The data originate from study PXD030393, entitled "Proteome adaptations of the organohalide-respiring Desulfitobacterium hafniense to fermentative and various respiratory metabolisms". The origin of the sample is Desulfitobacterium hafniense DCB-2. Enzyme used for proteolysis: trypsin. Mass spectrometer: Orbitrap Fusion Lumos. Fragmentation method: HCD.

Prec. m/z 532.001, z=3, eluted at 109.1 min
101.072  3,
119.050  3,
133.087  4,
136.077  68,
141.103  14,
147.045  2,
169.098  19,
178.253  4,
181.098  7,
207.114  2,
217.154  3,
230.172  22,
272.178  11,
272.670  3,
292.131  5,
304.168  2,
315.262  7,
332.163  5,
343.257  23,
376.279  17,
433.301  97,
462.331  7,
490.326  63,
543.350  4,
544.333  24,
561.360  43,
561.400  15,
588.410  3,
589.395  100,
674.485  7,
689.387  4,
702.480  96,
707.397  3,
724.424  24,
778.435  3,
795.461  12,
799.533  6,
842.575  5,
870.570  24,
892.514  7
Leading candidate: [+229.1629]-LFVLPAYQGK[+229.1629] [high]
Modified residues: a TMT 6/10/11-plex tag on the N-terminus and a TMT 6/10/11-plex tag on K10; Molecular formula: C72[13C]8H126N14[15N]2O17; Theoretical neutral mass: 1592.9696 Da; Backbone bonds with an ion: 9 of 9; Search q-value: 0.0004; Source protein: GCN5-related N-acetyltransferase (Dhaf_2153, B8FS49); Location: 85-94; Species: Desulfitobacterium hafniense; Order taken from the database: none
Assigned peaks:
101.072: immonium Q
136.077: immonium Y
141.103: internal-PA-CO
169.098: internal-PA
217.154: y2++
230.172: whole tag
272.670: y3-NH3++
292.131: internal-YQ
315.262: a1
332.163: internal-PAY
343.257: b1
376.279: y1
433.301: y2
462.331: a2
490.326: b2
543.350: y3-H2O
544.333: y3-NH3
561.360: y3
561.400: a3
589.395: b3
674.485: a4
702.480: b4
707.397: y4-NH3
724.424: y4
778.435: y5-NH3
795.461: y5
799.533: b5
842.575: a6
870.570: b6
892.514: y6